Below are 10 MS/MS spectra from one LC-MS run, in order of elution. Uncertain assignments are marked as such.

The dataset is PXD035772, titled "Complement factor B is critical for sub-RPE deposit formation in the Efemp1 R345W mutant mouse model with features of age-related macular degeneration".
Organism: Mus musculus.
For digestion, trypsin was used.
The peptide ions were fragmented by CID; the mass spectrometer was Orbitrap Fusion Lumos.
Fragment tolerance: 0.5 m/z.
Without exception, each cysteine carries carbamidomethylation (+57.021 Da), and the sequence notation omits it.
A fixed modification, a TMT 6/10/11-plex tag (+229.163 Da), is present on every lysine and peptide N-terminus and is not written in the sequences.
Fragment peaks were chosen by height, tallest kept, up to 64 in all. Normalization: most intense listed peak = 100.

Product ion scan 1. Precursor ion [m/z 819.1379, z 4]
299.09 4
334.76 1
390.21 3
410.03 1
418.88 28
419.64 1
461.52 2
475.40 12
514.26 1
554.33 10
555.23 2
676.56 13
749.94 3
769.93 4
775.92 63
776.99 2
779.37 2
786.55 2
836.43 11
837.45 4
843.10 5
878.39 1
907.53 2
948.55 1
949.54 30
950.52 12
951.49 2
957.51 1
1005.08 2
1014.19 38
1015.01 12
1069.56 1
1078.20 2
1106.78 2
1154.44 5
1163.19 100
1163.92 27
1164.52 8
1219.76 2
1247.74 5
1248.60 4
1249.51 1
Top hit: GPP(+15.99)GPQGLP(+15.99)GQP(+15.99)GTAGEP(+15.99)GRDGNP(+15.99)GSDGQPGR 30%
Explained peaks: 390.21 is b6++, 418.88 is b7++, 475.40 is b8++, 554.33 is b4, 555.23 is b4 13C, 676.56 is y21+++, 749.94 is y15++, 775.92 is y24+++, 779.37 is b6, 836.43 is b7, 837.45 is b7 13C, 843.10 is y17++, 949.54 is b8, 950.52 is b8 13C, 1005.08 is y21-H2O++, 1014.19 is y21++, 1106.78 is y23++, 1163.19 is y24++, 1247.74 is b11, 1248.60 is b11 13C

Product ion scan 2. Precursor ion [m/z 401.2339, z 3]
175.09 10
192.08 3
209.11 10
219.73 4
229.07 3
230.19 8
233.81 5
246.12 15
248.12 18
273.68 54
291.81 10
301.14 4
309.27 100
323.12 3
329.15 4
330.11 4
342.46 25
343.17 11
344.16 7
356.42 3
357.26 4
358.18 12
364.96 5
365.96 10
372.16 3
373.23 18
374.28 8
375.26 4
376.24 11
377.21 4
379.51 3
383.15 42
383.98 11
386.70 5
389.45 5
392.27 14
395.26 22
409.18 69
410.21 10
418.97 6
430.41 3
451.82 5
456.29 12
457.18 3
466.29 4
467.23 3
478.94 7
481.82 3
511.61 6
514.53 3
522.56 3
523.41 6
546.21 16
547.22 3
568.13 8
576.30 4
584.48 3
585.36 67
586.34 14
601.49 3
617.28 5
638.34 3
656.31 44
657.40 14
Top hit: LLEAHYAR 99%
Explained peaks: 175.09 is y1, 246.12 is y2, 273.68 is y4++, 309.27 is y5++, 343.17 is b1, 395.26 is precursor-H2O+++, 409.18 is y3, 410.21 is y3 13C, 456.29 is b2, 457.18 is b2 13C, 546.21 is y4, 547.22 is y4 13C, 585.36 is b3, 586.34 is b3 13C, 617.28 is y5, 656.31 is b4, 657.40 is b4 13C

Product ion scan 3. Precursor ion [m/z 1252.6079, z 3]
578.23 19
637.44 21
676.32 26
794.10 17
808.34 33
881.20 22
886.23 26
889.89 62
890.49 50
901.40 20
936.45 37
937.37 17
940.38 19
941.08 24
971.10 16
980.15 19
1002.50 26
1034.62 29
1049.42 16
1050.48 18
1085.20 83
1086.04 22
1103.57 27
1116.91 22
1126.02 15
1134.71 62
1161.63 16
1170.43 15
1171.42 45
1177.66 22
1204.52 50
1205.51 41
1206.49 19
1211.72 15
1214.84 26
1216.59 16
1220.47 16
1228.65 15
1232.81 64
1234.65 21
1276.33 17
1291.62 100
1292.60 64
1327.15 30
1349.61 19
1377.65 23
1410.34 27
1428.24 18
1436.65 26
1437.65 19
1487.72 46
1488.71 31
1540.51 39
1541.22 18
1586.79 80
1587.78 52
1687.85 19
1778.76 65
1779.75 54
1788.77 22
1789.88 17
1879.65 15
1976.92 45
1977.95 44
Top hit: GTSSNPQTTTSPVVTTSTPSGTSGDQIQTETSSQR as its M+1 isotope 99%
Explained peaks: 578.23 is y5, 676.32 is b5, 794.10 is b14++, 808.34 is y7, 889.89 is y17++, 901.40 is b7, 936.45 is y8, 937.37 is y8 13C, 940.38 is y18++, 980.15 is b18-H2O++, 1002.50 is b8, 1034.62 is y20++, 1049.42 is y9, 1085.20 is y21++, 1103.57 is b9, 1126.02 is y22-NH3++ or y22-H2O++, 1134.71 is y22++, 1177.66 is y10, 1204.52 is b10, 1205.51 is b10 13C, 1232.81 is y24++, 1276.33 is y25++, 1291.62 is b11, 1292.60 is y11, 1349.61 is y12, 1377.65 is y27++, 1410.34 is b27++, 1436.65 is y13, 1437.65 is y13 13C, 1487.72 is b13, 1488.71 is b13 13C, 1540.51 is y30++, 1586.79 is b14, 1587.78 is b14 13C, 1687.85 is b15, 1778.76 is y17, 1779.75 is y17 13C, 1788.77 is b16, 1789.88 is b16 13C, 1976.92 is b18, 1977.95 is b18 13C

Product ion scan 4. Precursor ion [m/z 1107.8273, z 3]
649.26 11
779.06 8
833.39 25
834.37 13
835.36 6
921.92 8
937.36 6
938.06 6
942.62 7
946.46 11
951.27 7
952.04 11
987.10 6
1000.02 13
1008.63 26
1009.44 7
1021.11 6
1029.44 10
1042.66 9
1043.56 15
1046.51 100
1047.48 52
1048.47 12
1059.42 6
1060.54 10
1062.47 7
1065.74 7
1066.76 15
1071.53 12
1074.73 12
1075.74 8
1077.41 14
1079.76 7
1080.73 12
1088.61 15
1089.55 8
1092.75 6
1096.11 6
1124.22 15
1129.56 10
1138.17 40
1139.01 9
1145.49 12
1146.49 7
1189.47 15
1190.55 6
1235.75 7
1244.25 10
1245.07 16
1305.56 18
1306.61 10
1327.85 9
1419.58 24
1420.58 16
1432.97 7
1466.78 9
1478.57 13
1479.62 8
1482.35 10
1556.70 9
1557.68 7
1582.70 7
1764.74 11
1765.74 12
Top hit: QVCTDINECETGQHNCVPNSVCVNTR as its M+1 isotope 65% or QVCTDINECETGQHNCVPN(+0.98)SVCVNTR 15%
Explained peaks (best match): 649.26 is y5, 779.06 is y13++, 833.39 is b5, 834.37 is b5 13C, 921.92 is y16++, 946.46 is b6, 951.27 is b14++, 1008.63 is b15++, 1029.44 is y9-NH3, 1046.51 is y9, 1047.48 is y9 13C, 1060.54 is b7, 1066.76 is y18++, 1088.61 is b16++, 1138.17 is b17++, 1145.49 is y10, 1146.49 is y10 13C, 1189.47 is b8, 1190.55 is b8 13C, 1305.56 is y11, 1306.61 is y11 13C, 1419.58 is y12, 1420.58 is y12 13C, 1478.57 is b10, 1479.62 is b10 13C, 1482.35 is y25++, 1556.70 is y13, 1557.68 is y13 13C, 1764.74 is b13, 1765.74 is b13 13C

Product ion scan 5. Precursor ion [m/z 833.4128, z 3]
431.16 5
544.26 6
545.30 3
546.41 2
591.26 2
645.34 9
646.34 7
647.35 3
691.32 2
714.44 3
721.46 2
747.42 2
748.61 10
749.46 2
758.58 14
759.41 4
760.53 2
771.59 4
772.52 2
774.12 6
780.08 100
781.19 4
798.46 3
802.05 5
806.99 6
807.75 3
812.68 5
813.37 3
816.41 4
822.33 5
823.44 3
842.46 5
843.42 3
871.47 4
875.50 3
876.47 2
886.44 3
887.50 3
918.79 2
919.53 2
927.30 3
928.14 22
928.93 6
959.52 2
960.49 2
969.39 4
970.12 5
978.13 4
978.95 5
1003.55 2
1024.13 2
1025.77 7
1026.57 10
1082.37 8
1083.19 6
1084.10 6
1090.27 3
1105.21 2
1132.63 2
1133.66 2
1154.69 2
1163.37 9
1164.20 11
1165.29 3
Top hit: VM(+15.99)VATQQEMM(+31.99)DAQLTLQQR 20% or VM(+15.99)VATQQEM(+31.99)MDAQLTLQQR 20%
Localization is not certain.
Explained peaks (best match): 431.16 is y3, 544.26 is y4, 645.34 is y5, 747.42 is b5, 748.61 is y12++, 758.58 is y6, 759.41 is y6 13C, 875.50 is b6, 876.47 is b6 13C, 886.44 is y7, 1003.55 is b7

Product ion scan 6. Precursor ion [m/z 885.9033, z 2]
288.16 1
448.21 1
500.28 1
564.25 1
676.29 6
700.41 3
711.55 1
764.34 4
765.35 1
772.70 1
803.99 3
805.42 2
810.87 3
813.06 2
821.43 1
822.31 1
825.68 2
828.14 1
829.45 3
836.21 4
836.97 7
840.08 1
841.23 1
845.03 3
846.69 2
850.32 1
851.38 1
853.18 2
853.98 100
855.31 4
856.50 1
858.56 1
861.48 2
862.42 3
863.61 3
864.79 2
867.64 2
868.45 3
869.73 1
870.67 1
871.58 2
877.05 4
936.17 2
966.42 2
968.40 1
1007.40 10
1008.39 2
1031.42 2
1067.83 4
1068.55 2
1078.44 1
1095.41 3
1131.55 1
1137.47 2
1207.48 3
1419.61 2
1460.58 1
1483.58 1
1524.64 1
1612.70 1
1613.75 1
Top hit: W(+31.99)LDESDAEM(+15.99)ELR 40%
Explained peaks: 288.16 is y2, 564.25 is y4, 764.34 is y6, 765.35 is y6 13C, 805.42 is b4, 862.42 is y7-NH3, 877.05 is precursor-H2O++, 1007.40 is b6, 1008.39 is b6 13C, 1095.41 is y9, 1207.48 is b8, 1483.58 is b10

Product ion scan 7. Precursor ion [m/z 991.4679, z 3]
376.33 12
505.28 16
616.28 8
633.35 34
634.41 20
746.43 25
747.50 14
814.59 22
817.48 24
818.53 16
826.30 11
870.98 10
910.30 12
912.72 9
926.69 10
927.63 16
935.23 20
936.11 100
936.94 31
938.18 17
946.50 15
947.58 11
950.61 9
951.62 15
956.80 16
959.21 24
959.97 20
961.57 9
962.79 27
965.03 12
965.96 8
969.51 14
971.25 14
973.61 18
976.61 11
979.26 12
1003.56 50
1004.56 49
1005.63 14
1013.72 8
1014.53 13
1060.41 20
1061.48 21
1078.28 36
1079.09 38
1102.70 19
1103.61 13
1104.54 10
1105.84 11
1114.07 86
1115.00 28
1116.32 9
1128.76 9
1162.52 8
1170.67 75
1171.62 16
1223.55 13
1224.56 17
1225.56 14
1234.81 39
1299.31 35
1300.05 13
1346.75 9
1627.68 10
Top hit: HIDCAYAYCN(+0.98)ENEVGEAIQEK 55% or HIDCAYAYCNEN(+0.98)EVGEAIQEK 25%
Localization is not certain.
Explained peaks (best match): 376.33 is y1, 505.28 is y2, 616.28 is y3-NH3 or y9++, 633.35 is y3, 746.43 is y4, 747.50 is y4 13C, 814.59 is b11++, 817.48 is y5, 818.53 is y5 13C, 826.30 is b5, 936.11 is b13++, 946.50 is y6, 947.58 is y6 13C, 956.80 is y14++, 976.61 is b14-H2O++, 1003.56 is y7, 1060.41 is b7, 1078.28 is b16++, 1102.70 is y8, 1103.61 is y8 13C, 1114.07 is b17++, 1170.67 is b18++, 1223.55 is b8, 1234.81 is b19++, 1299.31 is b20++, 1627.68 is b11

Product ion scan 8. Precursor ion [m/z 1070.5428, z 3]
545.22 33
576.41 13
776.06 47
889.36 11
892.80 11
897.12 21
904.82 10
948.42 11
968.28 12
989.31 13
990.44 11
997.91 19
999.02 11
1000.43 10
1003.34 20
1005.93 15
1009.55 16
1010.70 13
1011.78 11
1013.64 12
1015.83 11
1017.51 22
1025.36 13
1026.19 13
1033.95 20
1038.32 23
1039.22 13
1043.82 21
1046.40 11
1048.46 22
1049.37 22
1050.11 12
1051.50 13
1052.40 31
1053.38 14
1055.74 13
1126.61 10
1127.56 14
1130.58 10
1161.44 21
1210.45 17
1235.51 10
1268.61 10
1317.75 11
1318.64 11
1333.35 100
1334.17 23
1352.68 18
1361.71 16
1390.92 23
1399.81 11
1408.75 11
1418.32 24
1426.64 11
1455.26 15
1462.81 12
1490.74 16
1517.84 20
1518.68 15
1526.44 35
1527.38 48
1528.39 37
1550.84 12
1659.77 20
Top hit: AEDSGAEQLASEIEPSREESW(+3.99)VSIK 25%
Explained peaks: 545.22 is b3, 576.41 is y3, 776.06 is y11++, 889.36 is b7, 897.12 is y13++, 1000.43 is b17++ or b8-NH3, 1017.51 is b8, 1130.58 is b9, 1161.44 is y18++, 1210.45 is y8, 1317.75 is b22++, 1333.35 is y22++, 1390.92 is y23++, 1408.75 is b24-H2O++, 1455.26 is y24++, 1550.84 is y11, 1659.77 is b14

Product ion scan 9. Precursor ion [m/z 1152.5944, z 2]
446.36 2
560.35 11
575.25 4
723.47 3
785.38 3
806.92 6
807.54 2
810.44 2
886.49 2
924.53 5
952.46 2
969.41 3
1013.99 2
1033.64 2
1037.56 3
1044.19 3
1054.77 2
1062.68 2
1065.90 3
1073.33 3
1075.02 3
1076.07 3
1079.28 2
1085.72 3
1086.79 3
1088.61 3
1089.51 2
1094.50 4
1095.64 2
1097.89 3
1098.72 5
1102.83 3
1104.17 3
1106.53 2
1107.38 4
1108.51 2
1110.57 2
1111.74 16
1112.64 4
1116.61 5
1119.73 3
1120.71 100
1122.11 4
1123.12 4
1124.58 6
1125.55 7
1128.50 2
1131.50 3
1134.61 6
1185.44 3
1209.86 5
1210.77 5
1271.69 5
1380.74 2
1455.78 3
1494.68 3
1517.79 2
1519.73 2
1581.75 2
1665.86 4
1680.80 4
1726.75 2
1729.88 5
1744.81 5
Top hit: SEEPITM(+15.99)FSLNSYPSK 99%
Explained peaks: 560.35 is y3, 575.25 is b3, 723.47 is y4, 785.38 is b5, 810.44 is y5, 886.49 is b6, 924.53 is y6, 1037.56 is y7, 1106.53 is y8-H2O, 1124.58 is y8, 1271.69 is y9, 1380.74 is b10, 1494.68 is b11, 1519.73 is y11, 1581.75 is b12, 1726.75 is b13-H2O, 1729.88 is y13, 1744.81 is b13

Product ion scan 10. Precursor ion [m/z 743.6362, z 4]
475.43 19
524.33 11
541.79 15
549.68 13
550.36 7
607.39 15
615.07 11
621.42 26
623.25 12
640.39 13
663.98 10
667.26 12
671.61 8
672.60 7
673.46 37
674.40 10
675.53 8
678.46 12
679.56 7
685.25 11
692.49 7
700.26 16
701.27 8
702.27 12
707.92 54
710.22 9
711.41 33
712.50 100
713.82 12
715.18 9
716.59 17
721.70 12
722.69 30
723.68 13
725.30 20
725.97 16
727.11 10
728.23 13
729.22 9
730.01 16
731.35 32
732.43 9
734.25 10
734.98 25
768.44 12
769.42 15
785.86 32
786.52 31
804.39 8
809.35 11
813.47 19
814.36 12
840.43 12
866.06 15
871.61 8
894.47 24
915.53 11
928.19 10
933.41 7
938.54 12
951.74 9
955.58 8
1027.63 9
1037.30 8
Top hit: PLSIEADDNGCFPLDGHVLCRK 90%
Explained peaks: 640.39 is b4, 673.46 is y15+++, 711.41 is y16+++, 712.50 is y10++, 769.42 is b5, 785.86 is y11++, 840.43 is b6, 866.06 is y12++, 894.47 is y13++, 951.74 is y14++, 955.58 is b7